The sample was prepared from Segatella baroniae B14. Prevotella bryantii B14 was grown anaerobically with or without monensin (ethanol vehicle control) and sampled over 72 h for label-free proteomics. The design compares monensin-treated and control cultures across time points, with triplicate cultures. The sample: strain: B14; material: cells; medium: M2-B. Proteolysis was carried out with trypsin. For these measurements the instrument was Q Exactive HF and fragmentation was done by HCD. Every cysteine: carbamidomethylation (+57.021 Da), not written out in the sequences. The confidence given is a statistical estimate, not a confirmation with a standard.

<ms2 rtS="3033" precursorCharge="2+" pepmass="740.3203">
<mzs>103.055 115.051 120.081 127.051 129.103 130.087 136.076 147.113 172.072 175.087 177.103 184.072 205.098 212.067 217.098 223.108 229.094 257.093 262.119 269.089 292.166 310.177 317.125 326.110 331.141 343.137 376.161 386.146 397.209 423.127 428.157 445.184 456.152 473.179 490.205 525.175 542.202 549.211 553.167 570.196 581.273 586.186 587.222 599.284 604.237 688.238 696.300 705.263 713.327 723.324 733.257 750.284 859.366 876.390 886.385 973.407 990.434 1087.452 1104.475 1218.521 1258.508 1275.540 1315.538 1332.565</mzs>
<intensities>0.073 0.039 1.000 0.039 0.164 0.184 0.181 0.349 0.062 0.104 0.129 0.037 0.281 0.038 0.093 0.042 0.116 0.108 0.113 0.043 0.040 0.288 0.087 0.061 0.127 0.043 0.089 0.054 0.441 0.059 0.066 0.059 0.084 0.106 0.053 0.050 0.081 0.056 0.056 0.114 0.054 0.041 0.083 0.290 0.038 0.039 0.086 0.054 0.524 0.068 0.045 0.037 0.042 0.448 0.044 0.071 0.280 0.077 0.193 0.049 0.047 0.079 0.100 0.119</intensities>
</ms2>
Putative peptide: FGGNNNYNW[+15.9949]SYK (good)
Modifications: oxidation on W9 | Precursor mass error: +3.1 ppm | Share of listed intensity explained: 77% | Bonds covered: 11 of 11 | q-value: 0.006 | Source protein: Outer membrane protein (PBR_0331, D8DXY2) | Position in protein: 493-504 | Taxon: Segatella baroniae | Order not fixed by the main ion series: none
Peaks accounted for: int GG 115.051 | imm(F) 120.081 | y1-H2O 129.103 | y1-NH3 130.087 | imm(Y) 136.076 | y1 147.113 | int GN 172.072 | a2 177.103 | b2 205.098 | int NN 229.094 | b3 262.119 | y2-H2O 292.166 | y2 310.177 | int NW[+15.9949] 317.125 | int NNN 343.137 | b4 376.161 | y3 397.209 | b5-NH3 473.179 | b5 490.205 | y4-H2O 581.273 | b6-NH3 587.222 | y4 599.284 | y5-NH3 696.300 | y5 713.327 | b7-NH3 750.284 | y6-NH3 859.366 | y6 876.390 | y7-NH3 973.407 | y7 990.434 | y8-NH3 1087.452 | y8 1104.475 | y9 1218.521 | y10-NH3 1258.508 | y10 1275.540 | y11 1332.565